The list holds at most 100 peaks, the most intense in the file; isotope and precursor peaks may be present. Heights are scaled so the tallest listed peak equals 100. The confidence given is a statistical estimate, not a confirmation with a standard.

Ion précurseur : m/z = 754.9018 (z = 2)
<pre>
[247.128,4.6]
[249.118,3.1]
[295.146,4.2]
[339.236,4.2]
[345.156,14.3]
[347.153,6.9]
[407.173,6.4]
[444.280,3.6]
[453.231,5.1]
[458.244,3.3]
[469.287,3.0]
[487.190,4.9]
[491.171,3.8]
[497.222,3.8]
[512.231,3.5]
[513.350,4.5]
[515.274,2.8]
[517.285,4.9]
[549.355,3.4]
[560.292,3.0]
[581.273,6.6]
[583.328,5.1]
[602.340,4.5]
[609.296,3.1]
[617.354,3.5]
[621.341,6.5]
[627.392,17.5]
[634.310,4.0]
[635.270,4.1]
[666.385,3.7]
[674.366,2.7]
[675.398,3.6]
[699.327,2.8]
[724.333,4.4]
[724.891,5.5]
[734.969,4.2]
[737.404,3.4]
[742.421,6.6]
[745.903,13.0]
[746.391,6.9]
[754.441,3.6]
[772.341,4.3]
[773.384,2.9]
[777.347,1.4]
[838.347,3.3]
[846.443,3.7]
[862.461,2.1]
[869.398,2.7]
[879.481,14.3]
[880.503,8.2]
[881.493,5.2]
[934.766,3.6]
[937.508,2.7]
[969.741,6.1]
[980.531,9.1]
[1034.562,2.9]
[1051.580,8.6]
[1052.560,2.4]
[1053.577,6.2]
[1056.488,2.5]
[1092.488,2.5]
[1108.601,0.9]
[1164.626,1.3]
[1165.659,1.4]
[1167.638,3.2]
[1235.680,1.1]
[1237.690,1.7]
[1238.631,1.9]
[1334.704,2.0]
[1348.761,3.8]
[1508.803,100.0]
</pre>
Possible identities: {"C(cam)LALATHDNPLKR": "confident, 99%"}
Molecular formula: C64H109N21O19S; Calculated mass: 1507.7929 Da; Error: -2.6 ppm; Cleavages seen: 10 of 12; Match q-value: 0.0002; Protein: Sarcoplasmic/endoplasmic reticulum calcium ATPase 2 (Atp2a2, O55143); Protein's organism: Mus musculus; Measured neutral mass: 1507.789 Da; Stretches of unproven order: P10-K12
Ion assignments: 339.24 internal-PLK; 345.16 b_3; 458.24 b_4; 513.35 y_4; 517.29 y_9-18^2+; 627.39 y_5; 666.39 y_12-17^2+; 742.42 y_6; 745.90 precursor-18^2+; 746.39 precursor-17^2+; 862.46 y_7-17; 879.48 y_7; 980.53 y_8; 1051.58 y_9; 1164.63 y_10; 1235.68 y_11; 1334.70 b_12; 1348.76 y_12; 1508.80 precursor

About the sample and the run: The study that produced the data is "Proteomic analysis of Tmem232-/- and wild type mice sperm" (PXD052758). Taxonomy: Mus musculus. The sample: material: sperm from caudal epididymis; time: 8 weeks old; multiplexed genotypes: Tmem232 knockout and wild type. Digested with trypsin. Instrument used: timsTOF Pro. The peak lists were processed by MaxQuant, which moves fragments of known charge to their 1+ m/z.